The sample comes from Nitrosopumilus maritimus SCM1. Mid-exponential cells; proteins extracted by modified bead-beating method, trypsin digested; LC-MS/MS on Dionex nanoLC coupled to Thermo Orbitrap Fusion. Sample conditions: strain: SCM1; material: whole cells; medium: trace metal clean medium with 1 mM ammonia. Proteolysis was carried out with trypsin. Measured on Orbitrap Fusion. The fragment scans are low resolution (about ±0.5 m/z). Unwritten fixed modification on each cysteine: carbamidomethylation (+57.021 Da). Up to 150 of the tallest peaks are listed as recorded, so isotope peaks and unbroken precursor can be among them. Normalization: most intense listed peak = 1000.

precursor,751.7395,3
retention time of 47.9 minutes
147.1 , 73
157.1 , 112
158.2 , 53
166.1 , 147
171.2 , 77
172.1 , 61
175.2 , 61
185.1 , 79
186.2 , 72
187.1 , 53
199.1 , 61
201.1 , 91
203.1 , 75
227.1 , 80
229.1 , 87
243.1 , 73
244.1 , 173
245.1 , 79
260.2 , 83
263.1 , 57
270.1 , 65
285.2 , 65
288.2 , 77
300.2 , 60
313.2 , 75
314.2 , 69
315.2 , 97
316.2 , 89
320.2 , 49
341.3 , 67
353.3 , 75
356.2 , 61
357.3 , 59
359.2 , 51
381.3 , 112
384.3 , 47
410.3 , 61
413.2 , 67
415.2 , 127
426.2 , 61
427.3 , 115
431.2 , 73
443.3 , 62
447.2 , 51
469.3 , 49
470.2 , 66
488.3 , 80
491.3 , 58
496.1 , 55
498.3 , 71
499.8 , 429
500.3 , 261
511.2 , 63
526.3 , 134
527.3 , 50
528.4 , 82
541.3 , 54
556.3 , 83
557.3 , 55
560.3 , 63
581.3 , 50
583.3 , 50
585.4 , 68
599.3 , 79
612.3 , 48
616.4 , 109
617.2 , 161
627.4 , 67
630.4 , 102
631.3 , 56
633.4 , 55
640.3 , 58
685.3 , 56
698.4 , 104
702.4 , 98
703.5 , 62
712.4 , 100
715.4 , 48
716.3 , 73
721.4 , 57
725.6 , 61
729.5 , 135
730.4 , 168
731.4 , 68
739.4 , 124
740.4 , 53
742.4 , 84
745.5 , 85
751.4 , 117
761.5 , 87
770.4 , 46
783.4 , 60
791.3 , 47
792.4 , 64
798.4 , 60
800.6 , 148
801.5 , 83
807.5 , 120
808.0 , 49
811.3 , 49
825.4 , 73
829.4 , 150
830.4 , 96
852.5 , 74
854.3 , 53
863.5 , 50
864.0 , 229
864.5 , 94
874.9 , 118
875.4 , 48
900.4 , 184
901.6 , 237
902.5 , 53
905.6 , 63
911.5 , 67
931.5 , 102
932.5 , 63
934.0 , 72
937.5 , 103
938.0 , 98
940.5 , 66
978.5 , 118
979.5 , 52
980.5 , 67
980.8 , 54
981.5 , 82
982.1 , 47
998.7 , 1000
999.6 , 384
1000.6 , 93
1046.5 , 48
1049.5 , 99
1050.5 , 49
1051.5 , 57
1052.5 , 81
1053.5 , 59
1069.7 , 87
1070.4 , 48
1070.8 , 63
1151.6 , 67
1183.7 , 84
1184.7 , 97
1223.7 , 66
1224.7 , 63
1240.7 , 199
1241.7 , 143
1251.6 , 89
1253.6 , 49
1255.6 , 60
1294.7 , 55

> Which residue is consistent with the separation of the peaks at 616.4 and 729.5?
The separation is 113.1, consistent with leucine or isoleucine (L/I) at residue mass 113.1.

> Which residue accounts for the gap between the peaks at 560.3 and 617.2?
Observed difference: 56.9. Matching residue: glycine (G). Residue mass: 57.0.

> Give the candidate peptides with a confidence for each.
{"SDIDEGIVAIGNAPTALQEVIK": "secure"}

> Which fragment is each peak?
147.1 y1 | 185.1 b2-H2O | 203.1 b2 | 260.2 y2 | 288.2 a3 | 341.3 y3-H2O | 413.2 b4-H2O | 431.2 b4 | 488.3 y4 | 499.8 y9++ | 560.3 b5 | 616.4 y5 | 617.2 b6 | 702.4 a7 | 712.4 b7-H2O or y6-NH3 | 729.5 y6 | 730.4 b7 | 731.4 b7 M+1 | 800.6 y7 | 829.4 b8 | 830.4 b8 M+1 | 900.4 b9 | 901.6 y8 | 902.5 y8 M+1 | 998.7 y9 | 999.6 y9 M+1 | 1052.5 b11-H2O or y10-NH3 | 1069.7 y10 | 1183.7 y11 | 1184.7 b12 | 1240.7 y12 | 1241.7 y12 M+1 | 1255.6 b13

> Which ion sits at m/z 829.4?
m/z 829.4 is assigned as b8, that is, the first 8 residues (SDIDEGIV), charge 1+.